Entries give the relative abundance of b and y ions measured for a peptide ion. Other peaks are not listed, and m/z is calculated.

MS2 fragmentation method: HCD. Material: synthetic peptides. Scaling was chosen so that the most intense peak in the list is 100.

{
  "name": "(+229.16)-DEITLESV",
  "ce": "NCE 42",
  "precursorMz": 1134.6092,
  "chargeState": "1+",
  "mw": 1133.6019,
  "mz": [474.240, 345.197, 587.324, 688.371, 801.456, 205.118, 930.498],
  "height": [100, 66, 27, 18, 2, 1, 1],
  "label": ["b2", "b1", "b3", "b4", "b5", "y2", "b6"]
}

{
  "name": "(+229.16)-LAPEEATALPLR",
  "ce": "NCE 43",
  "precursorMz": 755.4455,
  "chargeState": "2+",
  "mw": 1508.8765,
  "mz": [343.254, 175.119, 414.291, 385.256, 640.387, 769.429, 1096.600, 840.466, 870.504, 1167.637, 498.340, 941.514, 569.377, 1012.551, 670.425, 999.547, 288.203, 1125.635, 511.344],
  "height": [100, 66, 62, 32, 16, 16, 16, 9, 9, 9, 8, 8, 7, 7, 4, 3, 2, 2, 1],
  "label": ["b1", "y1", "b2", "y3", "b4", "b5", "y10", "b6", "y8", "y11", "y4", "b7", "y5", "b8", "y6", "y9", "y2", "b9", "b3"]
}

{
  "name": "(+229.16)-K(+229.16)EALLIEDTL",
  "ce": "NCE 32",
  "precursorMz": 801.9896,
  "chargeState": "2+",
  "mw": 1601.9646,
  "mz": [685.918, 507.342, 563.884, 628.405, 736.442, 233.150, 1013.676, 900.592, 1126.760, 787.508, 1255.803, 477.219, 587.428, 590.303, 716.471, 1370.830, 132.102, 348.177],
  "height": [100, 65, 52, 42, 29, 8, 8, 6, 5, 3, 3, 2, 2, 2, 2, 2, 1, 1],
  "label": ["b8++", "b5++", "b6++", "b7++", "b9++", "y2", "b5", "b4", "b6", "b3", "b7", "y4", "b1", "y5", "b2", "b8", "y1", "y3"]
}

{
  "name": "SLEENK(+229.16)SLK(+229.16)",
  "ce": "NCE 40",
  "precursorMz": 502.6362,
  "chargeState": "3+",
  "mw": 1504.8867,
  "mz": [376.276, 576.392, 653.393, 201.123, 588.871, 524.350, 489.360, 467.328, 1130.625, 330.166, 930.509, 709.935],
  "height": [100, 69, 67, 61, 51, 50, 35, 27, 8, 7, 4, 1],
  "label": ["y1", "y3", "y7++", "b2", "y6++", "y5++", "y2", "y4++", "b8", "b3", "b6", "y8++"]
}

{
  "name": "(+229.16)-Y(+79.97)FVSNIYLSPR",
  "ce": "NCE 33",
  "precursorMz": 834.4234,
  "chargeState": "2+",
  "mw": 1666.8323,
  "mz": [272.172, 1033.496, 359.204, 473.200, 920.412, 1196.559, 719.337, 635.351, 949.510, 1195.647, 472.288, 1309.643, 175.119, 620.268, 862.478, 1048.579, 748.435, 806.369, 1493.728, 1396.675],
  "height": [100, 77, 76, 71, 71, 61, 60, 58, 57, 52, 41, 36, 35, 34, 29, 29, 22, 14, 13, 6],
  "label": ["y2", "b6", "y3", "b1", "b5", "b7", "b3", "y5", "y8", "y10", "y4", "b8", "y1", "b2", "y7", "y9", "y6", "b4", "b10", "b9"]
}

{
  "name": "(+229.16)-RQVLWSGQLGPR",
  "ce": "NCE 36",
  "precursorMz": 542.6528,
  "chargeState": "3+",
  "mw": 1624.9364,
  "mz": [714.389, 592.841, 900.469, 627.357, 175.119, 363.745, 677.893, 329.193, 257.669, 307.203, 442.277, 456.784, 1013.553, 528.811, 649.383, 500.301, 570.336, 1112.621, 193.639, 272.172, 613.398, 912.562, 1184.674, 386.271, 556.814, 1240.680, 1056.615, 514.330],
  "height": [100, 70, 68, 52, 39, 32, 31, 27, 24, 22, 22, 22, 21, 16, 16, 15, 14, 14, 10, 10, 9, 8, 8, 7, 7, 7, 6, 3],
  "label": ["y7", "b8++", "y8", "y6", "y1", "b4++", "b10++", "y3", "b2++", "b3++", "y4", "b5++", "y9", "b7++", "b9++", "b6++", "y5", "y10", "b1++", "y2", "b3", "b5", "b8", "b1", "y10++", "y11", "b7", "b2"]
}

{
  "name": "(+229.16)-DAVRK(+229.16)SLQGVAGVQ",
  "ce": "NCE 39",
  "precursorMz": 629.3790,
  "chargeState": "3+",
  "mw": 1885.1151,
  "mz": [147.076, 707.433, 820.996, 756.967, 792.485, 345.197, 678.922, 246.145, 614.893, 416.234, 515.303, 771.470, 558.351, 671.404, 303.166, 374.203, 514.834, 686.417, 870.530, 336.206, 735.951],
  "height": [100, 49, 48, 30, 29, 17, 17, 13, 6, 4, 4, 4, 3, 3, 2, 2, 2, 2, 2, 1, 1],
  "label": ["y1", "b9++", "b12++", "b10++", "b11++", "b1", "b8++", "y2", "b7++", "b2", "b3", "y13++", "b6++", "b4", "y3", "y4", "b5++", "y11++", "b13++", "b4++", "y12++"]
}